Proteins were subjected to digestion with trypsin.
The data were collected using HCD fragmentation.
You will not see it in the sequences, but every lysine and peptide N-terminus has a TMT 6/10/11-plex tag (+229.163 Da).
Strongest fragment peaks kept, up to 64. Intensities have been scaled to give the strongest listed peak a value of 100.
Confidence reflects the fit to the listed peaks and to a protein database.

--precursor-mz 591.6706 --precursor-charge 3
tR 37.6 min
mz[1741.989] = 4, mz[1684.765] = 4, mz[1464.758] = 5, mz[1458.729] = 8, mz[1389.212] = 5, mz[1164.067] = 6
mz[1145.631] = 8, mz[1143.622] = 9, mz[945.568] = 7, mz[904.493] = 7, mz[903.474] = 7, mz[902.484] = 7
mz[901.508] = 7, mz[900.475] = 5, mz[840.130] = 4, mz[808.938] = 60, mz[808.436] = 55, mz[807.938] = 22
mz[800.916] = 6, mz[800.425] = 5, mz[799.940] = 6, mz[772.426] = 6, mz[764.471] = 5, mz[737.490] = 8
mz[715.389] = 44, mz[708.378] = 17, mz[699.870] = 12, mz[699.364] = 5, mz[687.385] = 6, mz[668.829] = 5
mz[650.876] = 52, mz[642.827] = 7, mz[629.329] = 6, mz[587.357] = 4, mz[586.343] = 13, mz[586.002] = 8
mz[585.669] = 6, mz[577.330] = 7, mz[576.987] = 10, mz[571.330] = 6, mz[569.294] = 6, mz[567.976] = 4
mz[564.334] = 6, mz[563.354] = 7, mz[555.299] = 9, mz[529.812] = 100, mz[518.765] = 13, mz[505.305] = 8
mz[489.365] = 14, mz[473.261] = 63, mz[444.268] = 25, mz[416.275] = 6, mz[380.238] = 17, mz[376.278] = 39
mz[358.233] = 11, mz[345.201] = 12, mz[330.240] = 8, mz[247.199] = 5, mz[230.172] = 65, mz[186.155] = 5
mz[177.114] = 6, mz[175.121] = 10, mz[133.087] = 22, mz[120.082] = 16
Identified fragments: 376.278 is y1; 489.365 is y2; 737.490 is y4; 529.812 is y7(2+); 650.876 is y9(2+); 358.233 is b1; 473.261 is b2; 586.343 is b3; 715.389 is b4; 699.870 is y10-NH3(2+); 330.240 is a1; 585.669 is precursor-H2O(3+); 586.002 is precursor-NH3(3+); 120.082 is immonium F; 230.172 is tag ion
Best match: QDIELGETFIK with a sodium ion in place of a proton (+21.982 Da); the site is not settled
How sure: 0.90